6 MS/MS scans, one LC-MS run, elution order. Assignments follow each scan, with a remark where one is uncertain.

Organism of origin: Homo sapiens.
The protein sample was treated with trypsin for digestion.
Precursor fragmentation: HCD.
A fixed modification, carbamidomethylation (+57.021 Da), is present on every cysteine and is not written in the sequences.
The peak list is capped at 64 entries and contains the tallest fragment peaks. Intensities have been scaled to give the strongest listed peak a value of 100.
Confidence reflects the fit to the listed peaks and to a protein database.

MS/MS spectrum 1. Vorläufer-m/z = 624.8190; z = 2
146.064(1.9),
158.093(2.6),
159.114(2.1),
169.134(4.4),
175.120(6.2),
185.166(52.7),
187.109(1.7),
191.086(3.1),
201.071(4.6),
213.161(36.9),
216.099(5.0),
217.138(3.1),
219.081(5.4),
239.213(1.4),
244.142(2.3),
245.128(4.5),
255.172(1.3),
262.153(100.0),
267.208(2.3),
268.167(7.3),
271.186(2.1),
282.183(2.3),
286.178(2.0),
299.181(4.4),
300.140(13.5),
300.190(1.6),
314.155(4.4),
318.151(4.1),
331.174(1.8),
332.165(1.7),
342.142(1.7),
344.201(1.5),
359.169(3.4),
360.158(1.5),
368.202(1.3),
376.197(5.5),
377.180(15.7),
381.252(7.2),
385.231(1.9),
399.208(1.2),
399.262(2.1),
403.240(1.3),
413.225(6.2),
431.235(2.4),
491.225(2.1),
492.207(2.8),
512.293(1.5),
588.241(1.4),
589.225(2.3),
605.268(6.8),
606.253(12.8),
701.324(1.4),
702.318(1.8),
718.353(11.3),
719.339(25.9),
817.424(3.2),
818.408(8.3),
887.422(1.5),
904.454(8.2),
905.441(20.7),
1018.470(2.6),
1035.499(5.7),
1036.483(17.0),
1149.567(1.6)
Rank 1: VLMSVLNDN[Deamidated]SR
Estimated confidence: secure
Next best: none close
Molecular formula: C51H89N15O19S
Share of listed intensity explained: 79%
Taxon: Homo sapiens
Observed mass: 1247.623 Da
Residues whose order the peaks leave open: none
Explained peaks:
158.093,y1-NH3+
159.114,int. SV-CO
175.120,y1+
185.166,a2+
187.109,int. SV
191.086,int. MS-CO
201.071,int. MS-H2O
213.161,b2+
219.081,int. MS
244.142,y2-H2O+
245.128,y2-NH3+
262.153,y2+
300.140,int. MSV-H2O
314.155,int. LMS-H2O
318.151,int. MSV
332.165,int. LMS
344.201,b3+
359.169,y3-H2O+
360.158,y3-NH3+
377.180,y3+
403.240,a4+
413.225,b4-H2O+
431.235,b4+
492.207,y4+
512.293,b5-H2O+
588.241,y5-H2O+
589.225,y5-NH3+
606.253,y5+
701.324,y6-H2O+
702.318,y6-NH3+
719.339,y6+
818.408,y7+
887.422,y8-H2O+
905.441,y8+
1018.470,y9-H2O+
1036.483,y9+
1149.567,y10+

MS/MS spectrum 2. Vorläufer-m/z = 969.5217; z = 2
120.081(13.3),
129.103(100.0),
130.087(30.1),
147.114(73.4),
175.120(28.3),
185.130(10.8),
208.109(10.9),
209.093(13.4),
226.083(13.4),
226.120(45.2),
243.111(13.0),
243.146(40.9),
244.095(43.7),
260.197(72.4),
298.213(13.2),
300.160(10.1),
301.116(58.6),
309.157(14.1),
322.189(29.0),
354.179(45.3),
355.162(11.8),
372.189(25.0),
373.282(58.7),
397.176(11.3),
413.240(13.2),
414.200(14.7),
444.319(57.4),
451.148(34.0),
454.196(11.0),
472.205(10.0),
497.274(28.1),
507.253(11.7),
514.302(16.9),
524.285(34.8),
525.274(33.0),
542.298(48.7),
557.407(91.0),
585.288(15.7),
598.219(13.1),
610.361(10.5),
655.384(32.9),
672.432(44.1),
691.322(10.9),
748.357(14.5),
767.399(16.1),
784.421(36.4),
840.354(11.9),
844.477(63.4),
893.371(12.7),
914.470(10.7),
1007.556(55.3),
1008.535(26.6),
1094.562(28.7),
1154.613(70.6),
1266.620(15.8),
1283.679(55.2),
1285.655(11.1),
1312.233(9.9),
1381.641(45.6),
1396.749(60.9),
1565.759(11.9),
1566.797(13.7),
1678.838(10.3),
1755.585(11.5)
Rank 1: KNQ[Deamidated]GILEFYGDDIALLK
Estimated confidence: favoured
Next best: KN[Deamidated]QGILEFYGDDIALLK [outside chance]
Taxon: Homo sapiens
Observed mass: 1937.029 Da
Explained peaks, assuming the first:
120.081,F immonium
129.103,y1-H2O+
130.087,y1-NH3+
147.114,y1+
185.130,int. IA
226.120,b2-NH3+
243.146,b2+
244.095,int. NQ[Deamidated]
260.197,y2+
298.213,int. IAL
300.160,int. Q[Deamidated]GI
301.116,int. NQ[Deamidated]G
354.179,b3-H2O+
355.162,b3-NH3+
372.189,b3+
373.282,y3+
413.240,int. Q[Deamidated]GIL
414.200,int. NQ[Deamidated]GI
444.319,y4+
451.148,int. YGDD
514.302,a5+
524.285,b5-H2O+
525.274,b5-NH3+
542.298,b5+
557.407,y5+
655.384,b6+
672.432,y6+
691.322,b12++
767.399,b7-NH3+
784.421,b7+
844.477,y8+
914.470,b8-NH3+
1007.556,y9+
1094.562,b9+
1154.613,y10+
1266.620,b11+
1283.679,y11+
1381.641,b12+
1396.749,y12+
1565.759,b14+
1678.838,b15+

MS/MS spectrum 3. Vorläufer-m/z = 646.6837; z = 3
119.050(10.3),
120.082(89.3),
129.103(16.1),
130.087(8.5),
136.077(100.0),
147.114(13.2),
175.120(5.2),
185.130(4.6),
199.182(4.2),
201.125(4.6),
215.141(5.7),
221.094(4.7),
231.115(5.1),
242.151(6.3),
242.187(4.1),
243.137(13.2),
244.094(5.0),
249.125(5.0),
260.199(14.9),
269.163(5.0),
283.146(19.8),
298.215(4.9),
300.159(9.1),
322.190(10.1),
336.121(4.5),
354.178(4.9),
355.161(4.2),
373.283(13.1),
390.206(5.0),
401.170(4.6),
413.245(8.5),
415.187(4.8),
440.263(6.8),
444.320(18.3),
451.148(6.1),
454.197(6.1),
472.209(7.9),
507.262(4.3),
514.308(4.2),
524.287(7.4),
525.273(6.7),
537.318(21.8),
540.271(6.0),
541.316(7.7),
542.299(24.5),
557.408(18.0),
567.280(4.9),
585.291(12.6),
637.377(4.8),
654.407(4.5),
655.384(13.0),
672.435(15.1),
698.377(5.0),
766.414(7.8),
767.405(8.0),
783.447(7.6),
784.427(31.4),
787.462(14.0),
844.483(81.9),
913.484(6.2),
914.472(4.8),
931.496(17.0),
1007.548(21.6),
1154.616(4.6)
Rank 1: KN[Deamidated]QGILEFYGDDIALLK
Estimated confidence: favoured
Next best: KNQ[Deamidated]GILEFYGDDIALLK [outside chance]
Taxon: Homo sapiens
Observed mass: 1937.029 Da
Explained peaks, assuming the first:
120.082,F immonium
129.103,y1-H2O+
130.087,y1-NH3+
136.077,Y immonium
147.114,y1+
185.130,int. IA
215.141,int. LE-CO
221.094,int. YG
242.187,y2-H2O+
243.137,int. LE
244.094,int. N[Deamidated]Q
260.199,y2+
298.215,int. IAL
300.159,int. DIA
336.121,int. YGD
354.178,b3-H2O+
355.161,b3-NH3+
373.283,y3+
390.206,int. LEF
401.170,int. GDDI
413.245,int. GILE
415.187,int. DDIA
444.320,y4+
451.148,int. YGDD
524.287,b5-H2O+
525.273,b5-NH3+
542.299,b5+
557.408,y5+
637.377,b6-H2O+
655.384,b6+
672.435,y6+
766.414,b7-H2O+
767.405,b7-NH3+
784.427,b7+
787.462,y7+
844.483,y8+
913.484,b8-H2O+
914.472,b8-NH3+
931.496,b8+
1007.548,y9+
1154.616,y10+

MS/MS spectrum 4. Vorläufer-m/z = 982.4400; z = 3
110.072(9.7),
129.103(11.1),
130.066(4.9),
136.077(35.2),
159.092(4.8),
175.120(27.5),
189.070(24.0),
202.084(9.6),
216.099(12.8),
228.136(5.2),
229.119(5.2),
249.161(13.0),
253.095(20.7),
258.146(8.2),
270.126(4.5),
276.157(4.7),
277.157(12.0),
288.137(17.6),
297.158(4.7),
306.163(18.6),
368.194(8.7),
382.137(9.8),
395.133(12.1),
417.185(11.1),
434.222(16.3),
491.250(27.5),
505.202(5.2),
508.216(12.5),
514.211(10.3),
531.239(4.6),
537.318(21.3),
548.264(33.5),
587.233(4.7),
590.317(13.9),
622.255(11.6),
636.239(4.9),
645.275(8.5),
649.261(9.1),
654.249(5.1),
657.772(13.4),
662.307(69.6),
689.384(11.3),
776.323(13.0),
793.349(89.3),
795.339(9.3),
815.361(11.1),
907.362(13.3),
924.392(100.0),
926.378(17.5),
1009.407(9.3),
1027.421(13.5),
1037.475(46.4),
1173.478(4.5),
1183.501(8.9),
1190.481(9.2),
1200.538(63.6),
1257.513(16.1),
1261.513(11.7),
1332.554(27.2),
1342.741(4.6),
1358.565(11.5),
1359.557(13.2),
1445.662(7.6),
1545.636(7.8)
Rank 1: DHENGTGTNTYAALNSVYLMMNNQMR
Estimated confidence: secure
Next best: none close
Molecular formula: C121H189N37O43S3
Share of listed intensity explained: 70%
Taxon: Homo sapiens
Observed mass: 2944.298 Da
Residues whose order the peaks leave open: D1-H2, N4-T6, G7-T10, L14-V17
Explained peaks:
110.072,H immonium
136.077,Y immonium
175.120,y1+
202.084,int. NS
216.099,int. TN
228.136,int. LN
249.161,int. YL-CO
253.095,b2+
277.157,int. YL
306.163,y2+
382.137,b3+
434.222,y3+
505.202,b10-H2O++
514.211,b10++
531.239,y4-NH3+
548.264,y4+
587.233,b11-NH3++
622.255,b12-H2O++
636.239,b6-H2O+
645.275,y5-NH3+
654.249,b6+
657.772,b13-H2O++
662.307,y5+
776.323,y6-NH3+
793.349,y6+
907.362,y7-NH3+
924.392,y7+
1009.407,b10-H2O+
1027.421,b10+
1037.475,y8+
1190.481,b11+
1200.538,y9+
1261.513,b12+
1332.554,b13+

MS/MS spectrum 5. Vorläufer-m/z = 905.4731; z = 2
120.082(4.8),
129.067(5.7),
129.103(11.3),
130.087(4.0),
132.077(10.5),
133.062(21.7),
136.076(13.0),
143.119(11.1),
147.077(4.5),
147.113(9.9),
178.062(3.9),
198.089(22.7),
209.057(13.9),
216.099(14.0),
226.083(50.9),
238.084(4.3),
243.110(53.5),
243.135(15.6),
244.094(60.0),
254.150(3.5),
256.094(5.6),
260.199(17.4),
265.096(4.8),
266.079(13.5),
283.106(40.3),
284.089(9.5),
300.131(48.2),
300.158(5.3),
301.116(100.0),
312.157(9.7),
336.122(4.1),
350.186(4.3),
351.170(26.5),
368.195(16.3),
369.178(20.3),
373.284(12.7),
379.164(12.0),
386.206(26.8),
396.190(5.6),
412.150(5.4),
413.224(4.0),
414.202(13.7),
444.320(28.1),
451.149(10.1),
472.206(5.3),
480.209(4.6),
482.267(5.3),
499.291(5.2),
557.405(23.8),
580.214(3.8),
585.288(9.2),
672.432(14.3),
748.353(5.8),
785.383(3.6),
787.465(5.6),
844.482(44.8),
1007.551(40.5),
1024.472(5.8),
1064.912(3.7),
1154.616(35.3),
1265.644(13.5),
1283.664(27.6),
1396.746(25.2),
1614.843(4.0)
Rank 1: N[Deamidated]QGILEFYGDDIALLK
Estimated confidence: favoured
Next best: NQ[Deamidated]GILEFYGDDIALLK [outside chance]
Taxon: Homo sapiens
Observed mass: 1808.932 Da
Explained peaks, assuming the first:
120.082,F immonium
129.103,y1-H2O+
130.087,y1-NH3+
136.076,Y immonium
147.113,y1+
216.099,a2+
226.083,b2-H2O+
243.135,int. LE
244.094,b2+
260.199,y2+
283.106,b3-H2O+
284.089,b3-NH3+
300.158,int. DIA
301.116,b3+
336.122,int. YGD
373.284,y3+
386.206,a4+
396.190,b4-H2O+
414.202,b4+
444.320,y4+
451.149,int. YGDD
557.405,y5+
672.432,y6+
785.383,b7-H2O+
787.465,y7+
844.482,y8+
1007.551,y9+
1154.616,y10+
1265.644,y11-H2O+
1283.664,y11+
1396.746,y12+

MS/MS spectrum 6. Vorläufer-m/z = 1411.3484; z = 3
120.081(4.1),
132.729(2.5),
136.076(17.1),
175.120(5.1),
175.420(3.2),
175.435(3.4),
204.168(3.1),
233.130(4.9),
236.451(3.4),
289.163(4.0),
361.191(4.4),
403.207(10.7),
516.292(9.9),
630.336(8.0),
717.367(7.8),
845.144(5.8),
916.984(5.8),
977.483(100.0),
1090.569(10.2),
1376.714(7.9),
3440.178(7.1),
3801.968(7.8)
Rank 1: M[Oxidation]QDKNPYSFQSDVYAFGIVLYELMTGQLPYSNINNR
Estimated confidence: uncertain
Next best: MQDKNPYSFQSDVYAFGIVLYELM[Oxidation]TGQLPYSNINNR [uncertain]
Taxon: Homo sapiens
Observed mass: 4231.023 Da
Explained peaks, assuming the first:
120.081,F immonium
136.076,Y immonium
175.120,y1+
289.163,y2+
403.207,y3+
516.292,y4+
630.336,y5+
717.367,y6+
977.483,y8+
1090.569,y9+